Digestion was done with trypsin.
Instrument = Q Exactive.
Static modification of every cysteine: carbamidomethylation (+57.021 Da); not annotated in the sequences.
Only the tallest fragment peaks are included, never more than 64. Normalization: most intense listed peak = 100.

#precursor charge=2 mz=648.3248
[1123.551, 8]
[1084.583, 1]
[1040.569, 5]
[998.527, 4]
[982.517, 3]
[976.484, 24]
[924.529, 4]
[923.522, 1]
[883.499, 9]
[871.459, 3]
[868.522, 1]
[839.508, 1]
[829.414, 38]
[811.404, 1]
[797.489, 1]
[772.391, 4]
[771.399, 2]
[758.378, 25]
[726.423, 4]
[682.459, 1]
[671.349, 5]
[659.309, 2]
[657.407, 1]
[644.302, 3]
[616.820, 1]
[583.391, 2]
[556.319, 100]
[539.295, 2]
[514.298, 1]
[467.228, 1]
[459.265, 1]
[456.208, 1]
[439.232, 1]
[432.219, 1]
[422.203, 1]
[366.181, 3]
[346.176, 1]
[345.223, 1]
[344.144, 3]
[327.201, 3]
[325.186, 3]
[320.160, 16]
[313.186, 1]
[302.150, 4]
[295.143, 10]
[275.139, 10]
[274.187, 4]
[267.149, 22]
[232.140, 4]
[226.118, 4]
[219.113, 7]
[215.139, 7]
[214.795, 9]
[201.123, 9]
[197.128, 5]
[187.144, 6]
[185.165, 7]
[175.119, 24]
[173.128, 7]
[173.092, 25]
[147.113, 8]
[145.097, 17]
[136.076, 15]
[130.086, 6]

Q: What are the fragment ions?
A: 175.119 y1 +R | 232.140 y2 +G | 345.223 y3 +L | 459.265 y4 +N | 556.319 y5 +P | 671.349 y6 +D | 758.378 y7 +S | 829.414 y8 +A | 976.484 y9 +F | 1123.551 y10 +F | 173.092 b2 +TA | 320.160 b3 +F | 467.228 b4 +F | 539.295 y5-NH3 | 811.404 y8-H2O | 302.150 b3-H2O | 145.097 a2 | 439.232 a4 | 219.113 internal AF | 267.149 internal FF-CO | 295.143 internal FF | 325.186 internal PNL | 366.181 internal AFF

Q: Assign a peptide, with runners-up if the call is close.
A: TAFFASDPNLGR (99%)

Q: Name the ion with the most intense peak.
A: Peak at m/z 556.319, assigned y5: the last 5 residues (PNLGR), charge 1+.